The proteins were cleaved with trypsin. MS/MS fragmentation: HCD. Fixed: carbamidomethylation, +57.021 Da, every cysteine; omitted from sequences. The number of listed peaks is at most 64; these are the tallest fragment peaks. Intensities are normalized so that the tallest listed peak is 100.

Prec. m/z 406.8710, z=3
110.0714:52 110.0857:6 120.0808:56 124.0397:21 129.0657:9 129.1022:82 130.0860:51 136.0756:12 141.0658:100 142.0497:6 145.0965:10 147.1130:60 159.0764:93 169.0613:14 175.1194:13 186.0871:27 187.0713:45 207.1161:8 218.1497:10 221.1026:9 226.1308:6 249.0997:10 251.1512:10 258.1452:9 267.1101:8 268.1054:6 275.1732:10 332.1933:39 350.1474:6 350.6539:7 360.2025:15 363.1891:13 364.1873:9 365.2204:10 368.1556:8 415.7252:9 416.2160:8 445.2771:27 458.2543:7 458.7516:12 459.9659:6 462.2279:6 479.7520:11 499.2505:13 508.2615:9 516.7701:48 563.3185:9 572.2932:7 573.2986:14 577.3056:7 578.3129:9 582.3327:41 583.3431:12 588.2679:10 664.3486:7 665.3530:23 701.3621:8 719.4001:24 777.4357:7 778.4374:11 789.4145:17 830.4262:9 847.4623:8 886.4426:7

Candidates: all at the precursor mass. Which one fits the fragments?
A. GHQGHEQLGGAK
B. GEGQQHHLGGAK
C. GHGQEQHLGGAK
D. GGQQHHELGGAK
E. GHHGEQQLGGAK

Candidate B.

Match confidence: very strong
Assignments:
mz,ion
110.0714,Imm-H
129.0657,GA internal
129.1022,y1-H2O
130.0860,y1-NH3
147.1130,y1
159.0764,a2
169.0613,b2-H2O
186.0871,GQ internal
187.0713,b2
218.1497,y2
251.1512,HL internal
258.1452,y3-NH3
275.1732,y3
332.1933,y4
360.2025,y7^2
445.2771,y5
479.7520,y9-NH3^2
508.2615,y10-NH3^2
516.7701,y10^2
572.2932,y11-H2O^2
582.3327,y6
719.4001,y7
830.4262,y8-NH3
847.4623,y8